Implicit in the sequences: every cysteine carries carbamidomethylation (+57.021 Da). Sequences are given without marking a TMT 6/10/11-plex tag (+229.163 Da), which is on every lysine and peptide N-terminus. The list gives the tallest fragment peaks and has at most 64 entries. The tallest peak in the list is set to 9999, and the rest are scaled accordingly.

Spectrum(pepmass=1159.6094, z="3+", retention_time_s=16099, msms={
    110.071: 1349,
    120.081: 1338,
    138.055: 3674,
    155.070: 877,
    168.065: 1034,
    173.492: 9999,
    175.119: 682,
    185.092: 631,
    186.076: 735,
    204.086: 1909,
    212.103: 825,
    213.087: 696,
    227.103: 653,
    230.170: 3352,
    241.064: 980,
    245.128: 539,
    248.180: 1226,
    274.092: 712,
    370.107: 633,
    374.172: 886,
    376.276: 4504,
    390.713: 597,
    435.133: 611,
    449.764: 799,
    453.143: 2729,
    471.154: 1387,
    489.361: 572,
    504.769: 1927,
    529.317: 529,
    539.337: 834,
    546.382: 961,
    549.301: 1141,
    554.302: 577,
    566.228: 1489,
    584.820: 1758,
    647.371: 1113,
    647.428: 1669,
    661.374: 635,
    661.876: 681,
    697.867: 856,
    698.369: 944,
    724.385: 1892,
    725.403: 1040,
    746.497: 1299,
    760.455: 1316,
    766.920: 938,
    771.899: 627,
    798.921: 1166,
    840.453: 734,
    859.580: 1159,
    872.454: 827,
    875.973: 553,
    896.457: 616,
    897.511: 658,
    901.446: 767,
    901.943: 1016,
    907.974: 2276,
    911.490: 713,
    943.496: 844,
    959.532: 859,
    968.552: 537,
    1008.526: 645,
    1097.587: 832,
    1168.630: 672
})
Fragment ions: 376.276 (y1 +K); 489.361 (y2 +I); 546.382 (y3 +G); 647.428 (y4 +T); 746.497 (y5 +V); 859.580 (y6 +L); 647.371 (b4); 760.455 (b5 +I); 897.511 (b6 +H); 968.552 (b7 +A); 1097.587 (b8 +E); 549.301 (b8(2+)); 1168.630 (b9 +A); 584.820 (b9(2+)); 697.867 (b11(2+) +PE); 901.446 (b14(2+) +FME); 374.172 (internal-PEF); 110.071 (imm. H); 120.081 (imm. F); 230.170 (cleaved tag); 698.369 (b11(2+) 13C); 901.943 (b14(2+) 13C)
Top candidate: QFAAIHAEAPEFMEMSVEQEILVTGIK (confidence 99%)
Modifications: only the fixed ones
Formula: C151[13C]8H252N34[15N]2O46S2
Calculated monoisotopic mass: 3475.8137 Da
Bonds covered: 14 of 26
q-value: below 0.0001
Neutral mass: 3475.806 Da

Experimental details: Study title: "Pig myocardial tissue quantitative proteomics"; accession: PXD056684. Sample origin: Sus scrofa domesticus. Sample conditions: strain: Large White; material: myocardial tissue. The peptides come from proteins digested with trypsin. MS2 spectra: HCD, acquired on Orbitrap Fusion.